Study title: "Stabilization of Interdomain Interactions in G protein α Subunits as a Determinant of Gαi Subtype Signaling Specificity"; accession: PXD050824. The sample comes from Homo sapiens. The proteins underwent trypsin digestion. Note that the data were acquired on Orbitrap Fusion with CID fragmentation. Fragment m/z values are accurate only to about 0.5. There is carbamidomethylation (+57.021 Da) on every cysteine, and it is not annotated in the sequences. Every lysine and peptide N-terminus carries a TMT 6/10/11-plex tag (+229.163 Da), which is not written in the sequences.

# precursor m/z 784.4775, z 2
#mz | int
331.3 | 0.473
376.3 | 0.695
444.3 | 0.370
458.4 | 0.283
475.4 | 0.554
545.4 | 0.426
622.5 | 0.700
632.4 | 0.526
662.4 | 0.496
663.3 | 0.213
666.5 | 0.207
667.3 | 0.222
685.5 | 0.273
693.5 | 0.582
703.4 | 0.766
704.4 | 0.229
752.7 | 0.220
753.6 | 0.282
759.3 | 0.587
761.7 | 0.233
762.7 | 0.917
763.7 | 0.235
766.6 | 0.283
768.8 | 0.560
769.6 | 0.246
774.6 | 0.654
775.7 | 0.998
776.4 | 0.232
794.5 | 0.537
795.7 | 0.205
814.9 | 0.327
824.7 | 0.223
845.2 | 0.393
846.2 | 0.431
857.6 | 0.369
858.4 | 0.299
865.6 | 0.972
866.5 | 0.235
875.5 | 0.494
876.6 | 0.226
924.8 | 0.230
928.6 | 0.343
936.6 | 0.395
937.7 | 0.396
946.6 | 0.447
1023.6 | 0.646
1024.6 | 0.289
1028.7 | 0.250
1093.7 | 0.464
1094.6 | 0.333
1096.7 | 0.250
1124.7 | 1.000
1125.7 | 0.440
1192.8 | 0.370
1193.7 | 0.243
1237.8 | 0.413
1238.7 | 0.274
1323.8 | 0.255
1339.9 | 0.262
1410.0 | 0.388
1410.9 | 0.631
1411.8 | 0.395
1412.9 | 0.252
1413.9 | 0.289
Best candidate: TITSAATAFVK [0.99]
PTMs: only the fixed ones
Formula: C66[13C]8H124N14[15N]2O20
Precursor mass error: +1.1 ppm
Bond coverage: 10 of 10
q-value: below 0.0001
Precursor neutral mass: 1566.940 Da
Residues the ladder does not order: none
Assigned peaks: {"y(1)": 376.3, "y(2)": 475.4, "y(3)": 622.5, "y(4)": 693.5, "y(5)": 794.5, "y(6)": 865.6, "y(7)": 936.6, "y(8)": 1023.6, "y(9)": 1124.7, "y(10)": 1237.8, "b(1)": 331.3, "b(2)": 444.3, "b(3)": 545.4, "b(4)": 632.4, "b(5)": 703.4, "b(6)": 774.6, "b(7)": 875.5, "b(8)": 946.6, "b(9)": 1093.7, "b(10)": 1192.8, "y(2)-17": 458.4, "b(5)-18": 685.5, "parent-18(2+)": 775.7, "b(5) iso1": 704.4, "y(5) iso1": 795.7, "y(6) iso1": 866.5, "b(7) iso1": 876.6, "y(8) iso1": 1024.6, "b(9) iso1": 1094.6, "y(9) iso1": 1125.7, "b(10) iso1": 1193.7, "y(10) iso1": 1238.7}